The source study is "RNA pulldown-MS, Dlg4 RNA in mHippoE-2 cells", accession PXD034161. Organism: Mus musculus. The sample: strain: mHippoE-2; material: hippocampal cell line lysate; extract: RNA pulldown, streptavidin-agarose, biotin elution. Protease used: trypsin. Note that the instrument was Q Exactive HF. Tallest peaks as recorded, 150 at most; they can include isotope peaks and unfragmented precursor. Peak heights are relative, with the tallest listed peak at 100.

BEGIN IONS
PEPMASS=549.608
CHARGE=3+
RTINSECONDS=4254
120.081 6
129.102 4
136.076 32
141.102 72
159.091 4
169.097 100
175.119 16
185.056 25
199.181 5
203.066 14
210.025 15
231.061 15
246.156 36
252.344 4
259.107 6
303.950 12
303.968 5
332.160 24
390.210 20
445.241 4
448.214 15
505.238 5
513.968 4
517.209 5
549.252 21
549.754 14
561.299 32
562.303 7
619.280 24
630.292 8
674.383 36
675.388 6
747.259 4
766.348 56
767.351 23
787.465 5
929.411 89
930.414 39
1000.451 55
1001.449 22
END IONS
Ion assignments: {"175.119": "y1 +R", "246.156": "y2 +A", "448.214": "y4 +SD", "561.299": "y5 +L", "674.383": "y6 +L", "787.465": "y7 +L", "231.061": "b2 +DD", "747.259": "b7", "203.066": "a2", "517.209": "int(PSGQM(ox))", "630.292": "int(PSGQM(ox)L)", "562.303": "y5 iso1", "675.388": "y6 iso1"}
Call: DDPSGQM(ox)LLLLSDAR (99%)
Modifications: oxidation on M7
Chemical formula: C68H115N19O26S
Calculated monoisotopic mass: 1645.7981 Da
Bond coverage: 8 of 14
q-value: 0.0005
Precursor neutral mass: 1645.802 Da